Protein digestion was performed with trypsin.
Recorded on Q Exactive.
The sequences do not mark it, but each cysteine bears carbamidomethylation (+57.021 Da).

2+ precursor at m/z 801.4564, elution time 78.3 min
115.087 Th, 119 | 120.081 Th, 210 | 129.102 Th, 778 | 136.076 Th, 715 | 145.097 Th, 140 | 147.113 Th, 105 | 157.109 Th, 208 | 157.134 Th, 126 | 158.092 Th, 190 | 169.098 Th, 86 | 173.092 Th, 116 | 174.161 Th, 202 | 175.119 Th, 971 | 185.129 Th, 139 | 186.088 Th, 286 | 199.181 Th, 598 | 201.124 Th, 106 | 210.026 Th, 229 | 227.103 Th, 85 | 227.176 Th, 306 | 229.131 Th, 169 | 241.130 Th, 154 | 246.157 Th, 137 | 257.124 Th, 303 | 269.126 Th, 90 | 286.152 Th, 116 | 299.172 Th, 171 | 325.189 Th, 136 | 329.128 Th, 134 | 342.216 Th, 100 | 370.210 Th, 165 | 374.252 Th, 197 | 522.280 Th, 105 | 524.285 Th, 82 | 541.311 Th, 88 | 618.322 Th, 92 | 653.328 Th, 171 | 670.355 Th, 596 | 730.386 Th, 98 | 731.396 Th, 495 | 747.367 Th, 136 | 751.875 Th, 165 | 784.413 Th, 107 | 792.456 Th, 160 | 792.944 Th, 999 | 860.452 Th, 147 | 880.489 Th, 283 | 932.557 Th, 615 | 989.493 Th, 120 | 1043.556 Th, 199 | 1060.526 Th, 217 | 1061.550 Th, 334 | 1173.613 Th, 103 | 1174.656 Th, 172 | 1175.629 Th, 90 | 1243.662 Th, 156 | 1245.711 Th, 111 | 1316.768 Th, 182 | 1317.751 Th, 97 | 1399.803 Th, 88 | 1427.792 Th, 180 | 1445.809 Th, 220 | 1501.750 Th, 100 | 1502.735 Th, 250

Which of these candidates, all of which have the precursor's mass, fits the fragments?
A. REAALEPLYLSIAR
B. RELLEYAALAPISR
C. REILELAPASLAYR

Option A: REAALEPLYLSIAR. Matching the b and y ions to the spectrum gives 14 for A, 5 for B and 5 for C.

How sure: 0.99
Annotation:
| m/z | ion |
|---|---|
| 175.119 | y1 |
| 246.157 | y2 |
| 932.557 | y8 |
| 1245.711 | y11 |
| 1316.768 | y12 |
| 1445.809 | y13 |
| 286.152 | b2 |
| 541.311 | b5 |
| 670.355 | b6 |
| 880.489 | b8 |
| 1043.556 | b9 |
| 522.280 | b9++ |
| 1243.662 | b11 |
| 1427.792 | b13 |
| 157.109 | y1-H2O |
| 158.092 | y1-NH3 |
| 229.131 | y2-NH3 |
| 342.216 | y3-NH3 |
| 269.126 | b2-NH3 |
| 524.285 | b5-NH3 |
| 653.328 | b6-NH3 |
| 1399.803 | a13 |
| 792.456 | prec-H2O++ |
| 792.944 | prec-NH3++ |
| 157.134 | int AL-CO |
| 185.129 | int AL |
| 201.124 | int LS |
| 227.103 | int EP |
| 136.076 | Imm-Y |